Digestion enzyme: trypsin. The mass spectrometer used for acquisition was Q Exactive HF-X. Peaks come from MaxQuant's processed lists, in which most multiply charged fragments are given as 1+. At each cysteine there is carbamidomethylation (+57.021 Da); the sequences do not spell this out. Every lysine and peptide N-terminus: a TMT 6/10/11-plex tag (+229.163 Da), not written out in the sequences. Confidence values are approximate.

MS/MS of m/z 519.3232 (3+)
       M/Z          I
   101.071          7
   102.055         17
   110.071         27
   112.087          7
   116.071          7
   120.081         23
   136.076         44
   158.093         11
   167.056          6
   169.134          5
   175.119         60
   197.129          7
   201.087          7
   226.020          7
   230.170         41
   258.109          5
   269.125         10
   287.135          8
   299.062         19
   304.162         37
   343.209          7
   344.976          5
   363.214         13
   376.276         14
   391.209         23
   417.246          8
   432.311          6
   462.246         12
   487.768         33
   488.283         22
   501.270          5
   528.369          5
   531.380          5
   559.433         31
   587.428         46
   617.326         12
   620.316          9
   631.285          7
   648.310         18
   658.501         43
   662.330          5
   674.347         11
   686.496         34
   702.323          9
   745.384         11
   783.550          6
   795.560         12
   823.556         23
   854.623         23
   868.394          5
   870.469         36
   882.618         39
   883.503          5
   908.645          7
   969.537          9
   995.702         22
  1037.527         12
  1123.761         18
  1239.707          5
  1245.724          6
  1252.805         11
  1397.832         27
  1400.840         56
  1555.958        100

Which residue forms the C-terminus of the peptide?
It is arginine (R).

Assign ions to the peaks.
* 101.071 = imm(Q)
* 102.055 = imm(E)
* 112.087 = imm(R-NH3)
* 158.093 = y1-NH3
* 175.119 = y1
* 230.170 = cleaved tag
* 287.135 = y2-NH3
* 304.162 = y2
* 559.433 = a1
* 587.428 = b1
* 658.501 = a2
* 674.347 = y5
* 686.496 = b2
* 783.550 = b3
* 854.623 = a4
* 870.469 = y7
* 882.618 = b4
* 969.537 = y8
* 995.702 = b5
* 1123.761 = b6
* 1252.805 = b7
* 1555.958 = p

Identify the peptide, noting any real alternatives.
- KVPVIQEER	confident

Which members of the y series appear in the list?
y1, y2, y5, y7 and y8.

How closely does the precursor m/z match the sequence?
The error is -1.4 ppm, given a calculated m/z of 519.3239.